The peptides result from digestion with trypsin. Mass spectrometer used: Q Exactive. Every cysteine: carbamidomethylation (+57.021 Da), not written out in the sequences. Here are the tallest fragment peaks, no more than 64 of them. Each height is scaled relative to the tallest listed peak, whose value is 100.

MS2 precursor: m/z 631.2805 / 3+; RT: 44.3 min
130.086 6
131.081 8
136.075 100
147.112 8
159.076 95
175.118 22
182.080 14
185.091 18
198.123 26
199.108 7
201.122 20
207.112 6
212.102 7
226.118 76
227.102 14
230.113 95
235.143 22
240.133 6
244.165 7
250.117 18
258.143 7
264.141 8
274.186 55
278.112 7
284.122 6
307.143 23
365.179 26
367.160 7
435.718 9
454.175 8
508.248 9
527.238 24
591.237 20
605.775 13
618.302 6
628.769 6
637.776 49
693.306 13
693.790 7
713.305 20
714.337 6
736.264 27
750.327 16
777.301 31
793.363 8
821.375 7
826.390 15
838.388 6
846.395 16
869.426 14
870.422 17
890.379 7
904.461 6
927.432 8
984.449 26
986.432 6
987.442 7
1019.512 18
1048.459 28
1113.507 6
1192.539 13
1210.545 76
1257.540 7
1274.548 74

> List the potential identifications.
TGAYPQPEGTLGEHM[Oxidation]CK
Assignment confidence: secure

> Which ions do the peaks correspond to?
Imm-Y (136.08), b2 (159.08), b3 (230.11), PQ internal (226.12), y11-CH4SO (1210.55), y11 (1274.55), y11^2 (637.78), y6 (777.30), y9 (1048.46), PQ-CO internal (198.12), b10-H2O (984.45), y4-CH4SO (527.24), y2 (307.14), y4 (591.24), y6-CH4SO (713.31), y13^2 (750.33), y7-CH4SO (826.39), PE internal (227.10), y11-CH4SO^2 (605.78), y12-NH3^2 (693.31), a2 (131.08), b15^2 (793.36), y8-CH4SO (927.43), y1 (147.11), y3 (454.18), PE-CO internal (199.11), y7 (890.38), b3-H2O (212.10), y11-NH3 (1257.54), PEG internal (284.12), y11-H2O^2 (628.77), y1-NH3 (130.09)

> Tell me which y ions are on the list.
y1, y2, y3, y4, y6, y7, y9, y11 and y13.

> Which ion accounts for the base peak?
m/z 136.075 is assigned as Imm-Y, that is, the immonium ion of tyrosine.

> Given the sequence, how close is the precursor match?
With a calculated m/z of 631.2820, the error comes to -2.3 ppm.